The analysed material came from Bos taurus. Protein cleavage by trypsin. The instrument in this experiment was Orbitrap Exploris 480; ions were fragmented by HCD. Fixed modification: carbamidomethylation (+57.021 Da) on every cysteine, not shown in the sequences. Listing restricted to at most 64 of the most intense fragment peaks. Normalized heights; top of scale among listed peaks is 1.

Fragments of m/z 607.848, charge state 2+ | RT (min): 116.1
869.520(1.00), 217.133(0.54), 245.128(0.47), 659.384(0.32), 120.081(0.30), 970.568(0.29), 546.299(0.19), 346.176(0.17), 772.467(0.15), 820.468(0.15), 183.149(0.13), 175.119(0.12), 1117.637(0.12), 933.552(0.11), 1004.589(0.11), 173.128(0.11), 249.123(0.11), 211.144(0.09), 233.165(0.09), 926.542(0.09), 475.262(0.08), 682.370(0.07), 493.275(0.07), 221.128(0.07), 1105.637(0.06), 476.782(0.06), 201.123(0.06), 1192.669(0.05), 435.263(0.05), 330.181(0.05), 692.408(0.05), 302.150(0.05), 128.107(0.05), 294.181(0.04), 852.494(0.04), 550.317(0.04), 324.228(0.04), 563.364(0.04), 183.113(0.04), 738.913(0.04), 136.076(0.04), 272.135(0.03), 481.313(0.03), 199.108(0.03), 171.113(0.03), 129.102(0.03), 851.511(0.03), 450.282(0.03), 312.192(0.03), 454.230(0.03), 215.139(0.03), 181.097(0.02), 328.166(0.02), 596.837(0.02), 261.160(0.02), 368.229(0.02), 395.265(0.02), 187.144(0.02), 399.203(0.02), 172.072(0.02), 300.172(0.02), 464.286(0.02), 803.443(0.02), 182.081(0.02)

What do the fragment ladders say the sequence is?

In neutral form, the 2+ precursor at m/z 607.848 has a mass of 1213.681 Da.

y fragments, read from the C-terminus, starting with one water and one proton (19.018):
y1 175.119: +156.101 = R
y? 475.262: +300.143 = a gap of unknown composition
y? 546.299: +71.037 = A
y? 659.384: +113.085 = L/I
y? 772.467: +113.083 = L/I
y? 869.520: +97.053 = P
y? 970.568: +101.048 = T
y? 1117.637: +147.069 = F
MH+ - last y ion: 97.05 = P

The b series goes from the N-terminus, and its starting value is a proton (1.007):
b2 245.128: +244.121 = a gap that may be F + P, or L/I + M (this step gives no order)
b3 346.176: +101.048 = T
b? 926.542: +580.366 = a gap of unknown composition
From: last b ion; to: whole peptide (MH+ - H2O); difference: 270.14 = a gap that may be N + R (this step gives no order)

Given the precursor mass, the b ion at 926.542 and the y ion at 475.262 break bonds that are 186.11 apart: a gap that may be S + V (this step gives no order)
Given the precursor mass, the b ion at 926.542 and the y ion at 175.119 break bonds that are 114.03 apart: N

These steps get as far as PFTPLLA[186.11]NR, leaving the gaps open. L stands for leucine or isoleucine, which have the same mass.

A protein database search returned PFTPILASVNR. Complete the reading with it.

SV accounts for the 186.11 gap (calc. 186.100).
Peptide mass: 1213.682 Da (calculated).

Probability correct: 99%
Peak annotations: y1 +R at 175.119; y4 +SVN at 475.262; y5 +A at 546.299; y6 +L at 659.384; y7 +I at 772.467; y8 +P at 869.520; y8++ at 435.263; y9 +T at 970.568; y10 +F at 1117.637; b2 +PF at 245.128; b3 +T at 346.176; b9 at 926.542; y2-NH3 at 272.135; y8-H2O at 851.511; y8-NH3 at 852.494; y9-H2O++ at 476.782; y10-H2O++ at 550.317; b3-H2O at 328.166; a2 at 217.133; internal TP-CO at 171.113; internal TP-H2O at 181.097; internal PI-CO at 183.149; internal TP at 199.108; internal PI at 211.144; internal FT-CO at 221.128; internal FT at 249.123; internal TPI-H2O at 294.181; internal TPI at 312.192; internal PIL at 324.228; internal PILA at 395.265; immonium F at 120.081